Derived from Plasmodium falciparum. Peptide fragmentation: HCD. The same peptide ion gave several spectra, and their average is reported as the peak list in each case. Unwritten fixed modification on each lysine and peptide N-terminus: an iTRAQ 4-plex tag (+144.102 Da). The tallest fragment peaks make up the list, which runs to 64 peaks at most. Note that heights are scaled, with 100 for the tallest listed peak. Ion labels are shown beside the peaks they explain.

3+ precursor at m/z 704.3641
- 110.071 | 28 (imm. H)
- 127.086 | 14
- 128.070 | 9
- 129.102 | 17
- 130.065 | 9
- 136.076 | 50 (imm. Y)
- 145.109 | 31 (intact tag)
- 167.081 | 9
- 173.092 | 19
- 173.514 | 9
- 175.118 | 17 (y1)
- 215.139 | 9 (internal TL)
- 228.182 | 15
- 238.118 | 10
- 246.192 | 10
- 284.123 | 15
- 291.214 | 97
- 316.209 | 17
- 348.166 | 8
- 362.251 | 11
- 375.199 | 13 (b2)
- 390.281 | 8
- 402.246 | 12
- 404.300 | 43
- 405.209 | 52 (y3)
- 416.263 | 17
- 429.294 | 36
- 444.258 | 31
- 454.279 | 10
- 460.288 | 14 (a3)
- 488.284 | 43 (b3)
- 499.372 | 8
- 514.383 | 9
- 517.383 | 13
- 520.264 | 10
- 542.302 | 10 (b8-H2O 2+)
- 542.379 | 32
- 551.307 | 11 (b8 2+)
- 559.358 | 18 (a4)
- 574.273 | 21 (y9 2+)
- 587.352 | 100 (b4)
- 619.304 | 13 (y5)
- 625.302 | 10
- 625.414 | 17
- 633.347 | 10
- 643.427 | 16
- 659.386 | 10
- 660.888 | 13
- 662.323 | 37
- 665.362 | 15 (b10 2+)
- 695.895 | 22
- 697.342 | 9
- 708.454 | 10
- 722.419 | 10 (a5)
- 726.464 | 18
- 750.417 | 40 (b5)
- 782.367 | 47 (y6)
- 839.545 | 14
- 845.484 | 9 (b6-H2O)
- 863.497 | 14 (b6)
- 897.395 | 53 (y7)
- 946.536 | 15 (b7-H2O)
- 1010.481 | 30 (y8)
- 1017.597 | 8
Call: ETLVYLTHLDYVDTER, probability 0.99
Molecular formula: C92[13C]3H147N22[15N]O31 | Monoisotopic mass: 2110.0704 Da